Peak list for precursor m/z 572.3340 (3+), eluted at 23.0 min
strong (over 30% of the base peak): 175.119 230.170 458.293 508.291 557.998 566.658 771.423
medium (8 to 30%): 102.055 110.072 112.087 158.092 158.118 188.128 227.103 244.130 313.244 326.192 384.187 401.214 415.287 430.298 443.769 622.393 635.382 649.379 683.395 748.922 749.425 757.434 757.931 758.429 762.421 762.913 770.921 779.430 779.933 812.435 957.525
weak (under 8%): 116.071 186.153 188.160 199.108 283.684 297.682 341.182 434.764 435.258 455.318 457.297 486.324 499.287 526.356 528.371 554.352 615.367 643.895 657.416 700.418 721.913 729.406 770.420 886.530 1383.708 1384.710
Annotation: 175.12 y_1, 401.21 y_3, 886.53 y_5, 443.77 y_5++, 508.29 y_6++, 158.09 y_1-NH3, 384.19 y_3-NH3, 434.76 y_5-H2O++, 435.26 y_5-NH3++, 499.29 y_6-H2O++, 649.38 b_6-NH3++, 762.42 b_8-NH3++, 566.66 parent-NH3+++, 615.37 int(EQK[TMT6plex]), 102.06 immonium E, 112.09 immonium R-NH3, 230.17 intact tag
Hits: {"[TMT6plex]-K[Succinyl]LEEQK[TMT6plex]PER": "90%"}
Molecular formula: C69[13C]8H129N17[15N]2O24
Calculated mass: 1713.9667 Da
Mass error: +7.8 ppm
Explained intensity: 45%
Backbone bonds with an ion: 4 of 8
Source protein: Translationally-controlled tumor protein (Tpt1, P63028)
Measured neutral mass: 1713.980 Da
Termini: one end was not made by the enzyme
Order not fixed by the main ion series: K1-E3, Q5-K6, P7-E8

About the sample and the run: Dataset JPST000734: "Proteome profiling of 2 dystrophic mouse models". Sample organism: Mus musculus. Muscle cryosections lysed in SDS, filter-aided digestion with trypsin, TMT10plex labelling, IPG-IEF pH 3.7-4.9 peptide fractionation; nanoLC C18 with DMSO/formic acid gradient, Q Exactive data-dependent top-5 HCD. Digest: trypsin. The mass spectrometer used was Q Exactive, with HCD as the fragmentation method.